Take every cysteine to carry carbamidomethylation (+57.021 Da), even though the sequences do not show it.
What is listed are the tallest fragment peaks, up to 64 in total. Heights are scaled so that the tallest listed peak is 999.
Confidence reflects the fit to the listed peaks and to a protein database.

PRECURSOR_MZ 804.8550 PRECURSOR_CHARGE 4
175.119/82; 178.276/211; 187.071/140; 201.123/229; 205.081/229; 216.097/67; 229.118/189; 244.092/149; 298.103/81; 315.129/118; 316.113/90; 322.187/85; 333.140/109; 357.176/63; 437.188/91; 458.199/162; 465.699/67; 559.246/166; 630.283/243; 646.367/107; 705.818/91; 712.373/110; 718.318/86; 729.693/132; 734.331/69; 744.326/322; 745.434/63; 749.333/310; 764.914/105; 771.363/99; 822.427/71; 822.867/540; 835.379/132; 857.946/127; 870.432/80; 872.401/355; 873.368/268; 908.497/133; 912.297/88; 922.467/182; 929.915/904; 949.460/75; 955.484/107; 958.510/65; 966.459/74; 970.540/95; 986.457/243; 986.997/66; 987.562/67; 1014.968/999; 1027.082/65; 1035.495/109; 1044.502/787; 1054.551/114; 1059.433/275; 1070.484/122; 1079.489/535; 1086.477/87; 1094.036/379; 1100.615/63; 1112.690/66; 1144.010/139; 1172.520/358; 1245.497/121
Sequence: REGN[+0.9840]TANEGEEGLDVFSWTEEEEREFR
Est. probability: 0.95
Lower-ranked matches: n/a
Chemical formula: C135H198N38O54
Monoisotopic mass: 3215.3916 Da
Precursor mass error: -0.2 ppm
Intensity explained: 63%
Cleavages seen: 16 of 26
Precursor neutral mass: 3215.391 Da
Order taken from the database: R1-N4, W18-E25
Annotated peaks:
- 175.119: y1
- 322.187: y2
- 705.818: y10^2+
- 749.333: y11^2+
- 822.867: y12^2+
- 872.401: y13^2+
- 929.915: y14^2+
- 986.457: y15^2+
- 1014.968: y16^2+
- 1079.489: y17^2+
- 1144.010: y18^2+
- 1172.520: y19^2+
- 458.199: b4
- 559.246: b5
- 630.283: b6
- 744.326: b7
- 873.368: b8
- 437.188: b8^2+
- 465.699: b9^2+
- 1059.433: b10
- 1245.497: b12
- 1070.484: y17-H2O^2+
- 187.071: internal EG
- 201.123: internal LD-CO
- 216.097: internal NE-CO
- 229.118: internal LD
- 244.092: internal NE
- 298.103: internal EGE-H2O
- 315.129: internal ANE
- 316.113: internal EGE

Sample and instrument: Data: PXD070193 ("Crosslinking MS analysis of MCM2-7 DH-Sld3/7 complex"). Sample origin: Saccharomyces cerevisiae. Sample conditions: run type: fraction series; material: purified MCM2-7 double hexamer-Sld3/Sld7 protein complex; treatment: BS3 crosslinking; dose: 5 mM BS3; extract: tryptic peptides, size exclusion enriched crosslinked peptides; fraction: SEC fraction 8. Digestion enzyme: trypsin. Source instrument: Orbitrap Fusion Lumos.